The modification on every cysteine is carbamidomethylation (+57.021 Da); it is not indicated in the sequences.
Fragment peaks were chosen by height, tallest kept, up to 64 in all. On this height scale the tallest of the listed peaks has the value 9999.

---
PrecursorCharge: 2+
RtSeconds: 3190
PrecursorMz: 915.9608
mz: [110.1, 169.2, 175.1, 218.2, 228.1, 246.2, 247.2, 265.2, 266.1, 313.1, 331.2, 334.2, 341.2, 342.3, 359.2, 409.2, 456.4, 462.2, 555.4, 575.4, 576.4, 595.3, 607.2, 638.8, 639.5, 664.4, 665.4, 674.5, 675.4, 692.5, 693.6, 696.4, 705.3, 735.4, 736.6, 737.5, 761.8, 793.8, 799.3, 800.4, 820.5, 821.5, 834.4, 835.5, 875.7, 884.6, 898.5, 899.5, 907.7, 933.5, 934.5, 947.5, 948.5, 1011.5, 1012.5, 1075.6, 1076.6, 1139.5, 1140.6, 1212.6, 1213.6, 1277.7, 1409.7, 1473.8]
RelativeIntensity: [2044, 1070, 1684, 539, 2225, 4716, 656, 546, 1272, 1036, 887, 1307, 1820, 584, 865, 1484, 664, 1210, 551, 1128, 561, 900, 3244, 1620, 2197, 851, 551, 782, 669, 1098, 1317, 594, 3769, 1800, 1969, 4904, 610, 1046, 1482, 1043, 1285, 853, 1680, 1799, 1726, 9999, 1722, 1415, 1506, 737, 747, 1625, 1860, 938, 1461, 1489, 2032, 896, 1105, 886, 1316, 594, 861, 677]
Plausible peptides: {"SGTLPVHQIVGM(+15.99)GEAYR": "99%"}
Chemical formula: C79H127N23O25S | Precursor error: -1.3 ppm | Share of listed intensity explained: 30% | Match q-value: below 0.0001 | Observed mass: 1829.907 Da
Fragment annotation: Imm-H = 110.1, y1 = 175.1, a3 = 218.2, b3-H2O = 228.1, b3 = 246.2, a4 = 331.2, b4-H2O = 341.2, b4 = 359.2, y3 = 409.2, b5 = 456.4, b6 = 555.4, y5 = 595.3, a7 = 664.4, b7-H2O = 674.5, b7 = 692.5, y7 = 799.3, b8 = 820.5, b8 isotope = 821.5, y8 = 898.5, b9 = 933.5, y9 = 1011.5, y10 = 1139.5

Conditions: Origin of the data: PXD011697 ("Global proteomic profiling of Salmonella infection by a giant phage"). Sample conditions: organism: Salmonella enterica serovar Typhimurium; material: cells; medium: M9CA medium with glucose. Protein digestion was performed with trypsin. Spectra from Orbitrap Fusion Lumos. MS2 resolution: low (0.5 m/z tolerance).